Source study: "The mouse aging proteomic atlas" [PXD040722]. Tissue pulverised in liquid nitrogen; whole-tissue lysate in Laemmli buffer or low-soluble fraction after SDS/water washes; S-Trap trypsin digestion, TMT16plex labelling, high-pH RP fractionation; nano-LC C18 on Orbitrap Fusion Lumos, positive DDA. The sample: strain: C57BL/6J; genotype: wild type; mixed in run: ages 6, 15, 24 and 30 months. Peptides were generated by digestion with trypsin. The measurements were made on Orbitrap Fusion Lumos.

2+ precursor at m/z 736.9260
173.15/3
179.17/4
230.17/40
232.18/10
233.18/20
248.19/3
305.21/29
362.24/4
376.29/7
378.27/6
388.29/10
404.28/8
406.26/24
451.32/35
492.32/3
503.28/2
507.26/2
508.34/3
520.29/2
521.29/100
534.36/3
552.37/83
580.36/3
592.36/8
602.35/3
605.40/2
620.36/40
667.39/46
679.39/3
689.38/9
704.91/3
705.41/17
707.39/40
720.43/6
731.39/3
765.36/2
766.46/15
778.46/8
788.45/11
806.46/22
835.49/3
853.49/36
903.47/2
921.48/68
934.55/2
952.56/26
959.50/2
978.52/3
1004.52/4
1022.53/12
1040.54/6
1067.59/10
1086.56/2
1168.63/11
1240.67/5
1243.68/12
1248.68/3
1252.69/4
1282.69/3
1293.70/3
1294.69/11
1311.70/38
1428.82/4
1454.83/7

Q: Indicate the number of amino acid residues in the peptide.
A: Residues: 8.

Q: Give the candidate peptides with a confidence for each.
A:
- [TMTpro]-TDVSVDTK[TMTpro], probability 99%

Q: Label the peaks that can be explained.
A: cleaved tag at 305.21, a1+ at 378.27, b1+ at 406.26, y1+ at 451.32, b2-H2O+ at 503.28, b2+ at 521.29, y2-H2O+ at 534.36, y2+ at 552.37, a3+ at 592.36, b3-H2O+ at 602.35, b3+ at 620.36, y3+ at 667.39, a4+ at 679.39, b4-H2O+ at 689.38, b4+ at 707.39, y4+ at 766.46, a5+ at 778.46, b5-H2O+ at 788.45, b5+ at 806.46, y5-H2O+ at 835.49, y5+ at 853.49, b6-H2O+ at 903.47, b6+ at 921.48, y6-H2O+ at 934.55, y6+ at 952.56, b7-H2O+ at 1004.52, b7+ at 1022.53, y7+ at 1067.59

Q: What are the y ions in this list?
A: y1, y2, y3, y4, y5, y6 and y7.

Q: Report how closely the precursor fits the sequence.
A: m/z calculated: 736.9262. Resulting error: -0.3 ppm.